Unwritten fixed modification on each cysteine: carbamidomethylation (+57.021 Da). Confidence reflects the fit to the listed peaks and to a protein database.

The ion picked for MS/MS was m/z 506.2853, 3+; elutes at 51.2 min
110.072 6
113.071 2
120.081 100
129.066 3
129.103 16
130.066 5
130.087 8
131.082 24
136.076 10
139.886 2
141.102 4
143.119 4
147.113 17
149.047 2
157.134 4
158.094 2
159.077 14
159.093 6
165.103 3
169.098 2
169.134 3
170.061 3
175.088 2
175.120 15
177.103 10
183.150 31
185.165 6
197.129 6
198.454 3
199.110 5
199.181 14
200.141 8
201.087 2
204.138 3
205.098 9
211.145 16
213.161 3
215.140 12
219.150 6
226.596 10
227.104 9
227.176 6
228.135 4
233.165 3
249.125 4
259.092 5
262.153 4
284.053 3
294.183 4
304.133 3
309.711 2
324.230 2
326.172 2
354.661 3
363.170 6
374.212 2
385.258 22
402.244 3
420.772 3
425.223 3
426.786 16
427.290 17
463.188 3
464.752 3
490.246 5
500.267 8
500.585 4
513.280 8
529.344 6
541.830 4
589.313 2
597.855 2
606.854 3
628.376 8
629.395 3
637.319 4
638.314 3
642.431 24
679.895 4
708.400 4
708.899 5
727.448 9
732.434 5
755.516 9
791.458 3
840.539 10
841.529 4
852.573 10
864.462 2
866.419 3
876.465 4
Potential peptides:
- TGFEEILVKDPLR - 99%
Mods: none
Calculated mass: 1515.8297 Da
Precursor mass error: +2.9 ppm
Matched intensity: 33%
Cleavages seen: 8 of 12
Assigned peaks: F immonium (120.081), a_2 (131.082), y_1-NH3 (158.094), b_2 (159.077), y_1 (175.120), int(DPL) (326.172), y_3 (385.258), y_7^2+ (420.772), int(GFEE) (463.188), y_9^2+ (541.830), y_5 (628.376), y_11^2+ (679.895), y_12^2+ (708.400), y_12^2+ iso1 (708.899), y_6 (727.448), y_7 (840.539)
Further peaks fit a co-eluting peptide: SAPILQLIR (2+), giving y_4 (529.344), y_5 (642.431), y_6 (755.516), y_7 (852.573)

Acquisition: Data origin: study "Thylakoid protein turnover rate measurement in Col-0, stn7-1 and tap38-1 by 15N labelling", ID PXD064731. Sample origin: Arabidopsis thaliana. The study asks how state transitions affect thylakoid protein turnover in Arabidopsis. In vivo 15N labelling was used to measure turnover rates in wild type Col-0 and in stn7-1 and tap38-1 knockout mutants, which are locked in State I and State II respectively. Only two wild-type runs, at labelling time points T0 and T1, are present here. Thylakoid proteins reduced (TCEP), alkylated (iodoacetamide), trypsin in-solution digest, C18 desalting; nano-LC (Ultimate 3000, PepMap C18) on Orbitrap Exploris 240 with a long acetonitrile gradient; 15N metabolic labelling for turnover. Recorded for this sample: strain: Col-0; genotype: wild type; treatment: 15N metabolic labelling. The sample was digested using trypsin. Fragment spectra were generated by HCD and measured on Orbitrap Exploris 240.